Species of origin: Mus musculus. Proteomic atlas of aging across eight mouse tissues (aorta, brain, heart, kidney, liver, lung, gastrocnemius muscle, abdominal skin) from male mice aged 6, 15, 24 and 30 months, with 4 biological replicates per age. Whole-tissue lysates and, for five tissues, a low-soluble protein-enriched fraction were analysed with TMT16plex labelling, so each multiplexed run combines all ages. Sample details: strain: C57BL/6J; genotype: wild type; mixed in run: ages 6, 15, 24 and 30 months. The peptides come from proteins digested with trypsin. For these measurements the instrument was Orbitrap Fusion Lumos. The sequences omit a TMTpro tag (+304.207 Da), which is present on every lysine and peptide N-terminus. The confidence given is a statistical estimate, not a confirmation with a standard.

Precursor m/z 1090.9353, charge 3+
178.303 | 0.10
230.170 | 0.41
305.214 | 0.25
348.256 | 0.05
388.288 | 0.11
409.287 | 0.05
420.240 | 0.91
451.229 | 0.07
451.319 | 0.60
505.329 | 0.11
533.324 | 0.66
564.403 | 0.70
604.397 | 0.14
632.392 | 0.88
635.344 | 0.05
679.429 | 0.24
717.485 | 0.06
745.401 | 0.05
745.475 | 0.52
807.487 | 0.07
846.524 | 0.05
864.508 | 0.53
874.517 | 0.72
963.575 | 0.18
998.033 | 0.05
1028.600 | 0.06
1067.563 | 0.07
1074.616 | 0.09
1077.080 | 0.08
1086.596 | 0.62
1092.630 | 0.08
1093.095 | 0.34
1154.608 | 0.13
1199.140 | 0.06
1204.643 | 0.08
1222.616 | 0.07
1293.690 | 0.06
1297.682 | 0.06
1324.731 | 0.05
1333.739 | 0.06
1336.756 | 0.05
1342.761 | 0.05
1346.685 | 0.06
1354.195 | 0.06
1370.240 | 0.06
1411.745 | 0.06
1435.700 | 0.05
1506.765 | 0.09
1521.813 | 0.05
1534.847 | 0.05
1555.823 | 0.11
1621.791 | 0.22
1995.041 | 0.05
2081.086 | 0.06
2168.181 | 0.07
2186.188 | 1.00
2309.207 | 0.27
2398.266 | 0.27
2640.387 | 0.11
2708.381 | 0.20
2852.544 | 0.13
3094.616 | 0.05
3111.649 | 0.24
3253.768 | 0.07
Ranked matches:
* DLVIEPDVRPAFSSYSVQVGQDLK, probability 0.99
Modified residues: only the fixed ones
Calculated mass: 3269.7793 Da
Precursor mass error: +1.5 ppm
Explained intensity: 62%
Bond coverage: 13 of 23
Residues the ladder does not order: P6-D7, V8-S16, V17-Q18
Peaks accounted for: 305.214: tag ion, 420.240: b1, 451.319: y1, 505.329: a2, 533.324: b2, 564.403: y2, 604.397: a3, 632.392: b3, 679.429: y3, 717.485: a4, 745.475: b4, 807.487: y4, 846.524: a5, 864.508: y5, 874.517: b5, 963.575: y6, 1074.616: y7-NH3, 1086.596: b7, 1093.095: y17++, 1154.608: b18++, 1199.140: y19++, 1324.731: b9-NH3, 1354.195: b22++, 2081.086: b16